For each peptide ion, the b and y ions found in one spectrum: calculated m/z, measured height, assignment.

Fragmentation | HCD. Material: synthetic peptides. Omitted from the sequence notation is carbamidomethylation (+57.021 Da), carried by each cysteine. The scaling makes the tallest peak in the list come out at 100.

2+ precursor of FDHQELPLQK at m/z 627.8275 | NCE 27
496.7798  100 (y8++),
770.3468  50 (b6),
485.3082  47 (y4),
855.4935  26 (y7),
400.1616  24 (b3),
727.4349  21 (y6),
147.1128  18 (y1),
554.2933  18 (y9++),
657.2627  18 (b5),
598.3923  16 (y5),
980.4836  16 (b8),
275.1714  13 (y2),
528.2201  13 (b4),
434.2034  11 (b7++),
1108.5422  11 (b9),
992.5524  5 (y8),
867.3995  3 (b7)

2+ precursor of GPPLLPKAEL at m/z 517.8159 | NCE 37
557.3293  100 (y5),
155.0815  51 (b2),
880.5502  18 (y8),
252.1343  17 (b3),
670.4134  16 (y6),
460.2766  13 (y4),
365.2183  8 (b4),
132.1019  5 (y1),
478.3024  5 (b5),
332.1816  2 (y3),
440.7787  2 (y8++),
489.3051  2 (y9++),
783.4974  2 (y7)

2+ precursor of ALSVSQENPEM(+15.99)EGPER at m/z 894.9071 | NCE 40
458.2358  100 (y4),
185.1284  84 (b2),
272.1605  52 (b3),
175.1190  45 (y1),
960.4091  20 (y8),
401.2143  19 (y3),
587.2784  19 (y5),
734.3138  7 (y6),
1074.4520  6 (y9),
480.7082  5 (y8++),
1203.4946  3 (y10),
304.1616  2 (y2),
371.2289  2 (b4),
863.3564  2 (y7),
1418.5852  2 (y12)

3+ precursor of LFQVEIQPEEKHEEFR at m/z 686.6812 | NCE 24
835.4127  100 (y13++),
899.4420  86 (y14++),
785.8784  72 (y12++),
389.2183  35 (b3),
261.1598  32 (b2),
721.3572  27 (y11++),
600.7858  26 (y9++),
972.9761  12 (y15++),
1200.5643  12 (y9),
488.2867  8 (b4),
664.8151  7 (y10++),
322.1874  6 (y2),
617.3293  5 (b5),
717.3315  4 (y5),
868.9282  3 (b14++),
359.1694  2 (y5++),
580.2725  2 (y4),
730.4134  2 (b6),
845.4265  2 (y6),
858.4720  2 (b7),
974.4690  2 (y7)

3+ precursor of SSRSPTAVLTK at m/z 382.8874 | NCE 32
248.1605  100 (y2),
361.2445  71 (y3),
147.1128  56 (y1),
418.2045  53 (b4),
531.3501  34 (y5),
331.1725  31 (b3),
460.3130  31 (y4),
687.3420  31 (b7),
616.3049  20 (b6),
258.1323  16 (b5++),
209.6059  7 (b4++),
632.3978  7 (y6),
530.3115  6 (y10++),
786.4105  5 (b8),
175.0713  4 (b2),
308.6561  3 (b6++),
486.7955  3 (y9++),
230.6601  2 (y4++),
344.1747  2 (b7++),
515.2573  2 (b5),
181.1259  1 (y3++),
729.4505  1 (y7)

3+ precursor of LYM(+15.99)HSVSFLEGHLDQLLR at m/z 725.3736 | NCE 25
875.9654  100 (y15++),
807.4359  63 (y14++),
949.4831  47 (y16++),
763.9199  35 (y13++),
476.2722  33 (y8++),
709.3321  31 (b12++),
644.3726  27 (y5),
714.3857  22 (y12++),
447.7614  18 (y7++),
540.7935  18 (y9++),
823.3876  16 (b14++),
951.5370  16 (y8),
175.1190  14 (y1),
424.1901  14 (b3),
529.3456  14 (y4),
277.1547  12 (b2),
765.8741  8 (b13++),
943.9589  8 (b16++),
1223.5765  8 (b10),
670.8697  6 (y11++),
981.4499  6 (b8),
1080.5796  6 (y9),
1280.5980  6 (b11),
288.2030  4 (y2),
561.2490  4 (b4),
597.3355  4 (y10++)

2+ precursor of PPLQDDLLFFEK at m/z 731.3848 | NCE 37
892.4775  100 (b8),
666.3093  80 (b6),
147.1128  77 (y1),
779.3934  75 (b7),
423.2238  63 (y3),
570.2922  52 (y4),
276.1554  47 (y2),
436.2554  42 (b4),
551.2824  38 (b5),
308.1969  29 (b3),
1039.5459  29 (b9),
683.3763  25 (y5),
1026.5143  17 (y8),
1154.5729  17 (y9),
195.1128  15 (b2),
796.4603  15 (y6),
911.4873  11 (y7),
1267.6569  11 (y10),
682.8585  10 (y11++),
1364.7096  8 (y11),
1186.6143  3 (b10),
1315.6569  1 (b11)

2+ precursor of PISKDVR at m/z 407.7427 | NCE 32
274.1874  100 (y2),
604.3413  85 (y5),
175.1190  29 (y1),
717.4254  28 (y6),
211.1441  12 (b2),
389.2143  7 (y3),
541.2980  7 (b5),
359.2163  6 (y6++),
517.3093  6 (y4),
298.1761  3 (b3)

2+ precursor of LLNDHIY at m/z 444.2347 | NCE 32
661.2940  100 (y5),
593.3042  85 (b5),
774.3781  80 (y6),
432.2242  53 (y3),
227.1754  34 (b2),
547.2511  20 (y4),
182.0812  17 (y1),
295.1652  8 (y2),
297.1557  5 (b5++),
706.3882  5 (b6),
387.6927  3 (y6++)

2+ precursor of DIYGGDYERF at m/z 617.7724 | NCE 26
1006.4265  100 (y8),
843.3632  98 (y7),
503.7169  57 (y8++),
229.1183  32 (b2),
786.3417  29 (y6),
614.2933  11 (y4),
729.3203  7 (y5),
392.1816  6 (b3),
322.1874  4 (y2),
451.2299  4 (y3),
449.2031  3 (b4),
166.0863  2 (y1),
621.2515  1 (b6)

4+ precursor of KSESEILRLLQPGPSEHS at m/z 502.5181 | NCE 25
649.3774  100 (b11++),
585.3481  54 (b10++),
355.6588  48 (y7++),
556.2361  46 (y5),
710.3104  30 (y7),
278.6217  15 (y5++),
528.8060  14 (b9++),
433.2540  12 (b11+++),
613.2576  8 (y6),
726.4145  8 (b13++),
561.2515  7 (b5),
484.6121  4 (b13+++),
106.0499  3 (y1),
459.1834  3 (y4),
472.2640  3 (b8++),
674.3356  3 (b6),
243.1088  2 (y2),
390.5678  2 (b10+++),
667.3647  1 (y12++)

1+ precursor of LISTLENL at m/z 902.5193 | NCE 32
227.1754  100 (b2),
415.2551  60 (b4),
246.1448  41 (y2),
314.2074  24 (b3),
375.1874  14 (y3),
528.3392  14 (b5),
657.3818  13 (b6),
132.1019  9 (y1),
488.2715  9 (y4),
589.3192  5 (y5),
771.4247  5 (b7)

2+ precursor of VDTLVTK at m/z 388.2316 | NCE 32
248.1605  100 (y2),
676.3876  78 (y6),
347.2289  56 (y3),
561.3607  43 (y5),
147.1128  33 (y1),
215.1026  29 (b2),
460.3130  17 (y4),
429.2344  14 (b4),
316.1503  5 (b3)

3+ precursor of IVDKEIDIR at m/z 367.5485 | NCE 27
288.2030  100 (y2),
645.3566  39 (y5),
444.7429  26 (y7++),
494.2771  25 (y8++),
387.2294  23 (y6++),
516.3140  19 (y4),
403.2299  14 (y3),
175.1190  7 (y1),
773.4516  7 (y6),
888.4785  6 (y7),
213.1598  4 (b2),
585.3243  3 (b5)